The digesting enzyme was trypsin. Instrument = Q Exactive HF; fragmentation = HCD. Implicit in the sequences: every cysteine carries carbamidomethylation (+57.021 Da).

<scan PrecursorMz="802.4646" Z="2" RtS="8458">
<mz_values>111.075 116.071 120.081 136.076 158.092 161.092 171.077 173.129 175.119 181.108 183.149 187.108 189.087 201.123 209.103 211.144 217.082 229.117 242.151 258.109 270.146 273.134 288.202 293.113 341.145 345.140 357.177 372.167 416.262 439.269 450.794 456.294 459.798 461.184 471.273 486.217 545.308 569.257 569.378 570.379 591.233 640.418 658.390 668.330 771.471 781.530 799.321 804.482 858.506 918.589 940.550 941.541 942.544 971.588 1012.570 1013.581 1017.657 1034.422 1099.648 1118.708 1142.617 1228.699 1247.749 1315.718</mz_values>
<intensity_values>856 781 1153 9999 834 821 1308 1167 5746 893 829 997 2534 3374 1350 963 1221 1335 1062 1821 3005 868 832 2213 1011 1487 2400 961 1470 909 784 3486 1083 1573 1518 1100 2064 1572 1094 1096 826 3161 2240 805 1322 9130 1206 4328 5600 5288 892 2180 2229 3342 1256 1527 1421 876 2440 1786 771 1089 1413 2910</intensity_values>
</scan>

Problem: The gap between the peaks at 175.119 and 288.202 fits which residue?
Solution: gap=113.083; residue=leucine or isoleucine (L/I); residue mass=113.084

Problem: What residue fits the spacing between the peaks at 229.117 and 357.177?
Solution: Taking the difference yields 128.060, in agreement with glutamine (Q), residue mass 128.059.

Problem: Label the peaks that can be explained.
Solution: 175.119: y1, 288.202: y2, 781.530: y7, 918.589: y8, 459.798: y8++, 1017.657: y9, 1118.708: y10, 1247.749: y11, 229.117: b2, 357.177: b3, 486.217: b4, 158.092: y1-NH3, 569.257: b5-H2O, 668.330: b6-H2O, 201.123: a2

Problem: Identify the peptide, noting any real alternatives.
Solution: DLQETVHPLVAILR, 99%